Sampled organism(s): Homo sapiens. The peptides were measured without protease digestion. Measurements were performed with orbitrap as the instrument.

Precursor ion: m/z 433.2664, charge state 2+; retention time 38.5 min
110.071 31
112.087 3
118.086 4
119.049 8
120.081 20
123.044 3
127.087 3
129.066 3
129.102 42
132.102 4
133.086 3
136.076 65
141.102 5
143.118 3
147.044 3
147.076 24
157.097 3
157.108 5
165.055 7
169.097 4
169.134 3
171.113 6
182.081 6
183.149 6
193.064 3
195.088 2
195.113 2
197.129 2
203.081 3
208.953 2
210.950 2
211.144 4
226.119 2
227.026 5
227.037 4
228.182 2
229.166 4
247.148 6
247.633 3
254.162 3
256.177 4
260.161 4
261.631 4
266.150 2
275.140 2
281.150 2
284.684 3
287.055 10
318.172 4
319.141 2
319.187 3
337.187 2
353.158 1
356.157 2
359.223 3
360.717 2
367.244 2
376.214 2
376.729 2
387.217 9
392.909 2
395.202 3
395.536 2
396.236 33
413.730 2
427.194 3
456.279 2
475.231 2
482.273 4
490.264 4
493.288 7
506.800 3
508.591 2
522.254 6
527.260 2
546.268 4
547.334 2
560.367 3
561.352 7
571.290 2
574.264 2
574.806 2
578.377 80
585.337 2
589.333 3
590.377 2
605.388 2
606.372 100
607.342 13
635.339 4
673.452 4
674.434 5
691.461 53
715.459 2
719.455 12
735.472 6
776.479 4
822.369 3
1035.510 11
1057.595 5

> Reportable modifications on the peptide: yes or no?
No modifications to list.

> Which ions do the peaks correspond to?
y2 +GA (147.08) | y3 +I (260.16) | b2 +RP (254.16) | b4 +AA (396.24) | b5 +P (493.29) | b5^2+ (247.15) | b6 +L (606.37) | b7 +I (719.46) | b8 +G (776.48) | y2-H2O (129.07) | a6 (578.38) | a7 (691.46) | internal-PAAP (337.19) | immonium R-NH3 (112.09)

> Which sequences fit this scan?
RPAAPLIGA [high, 99%]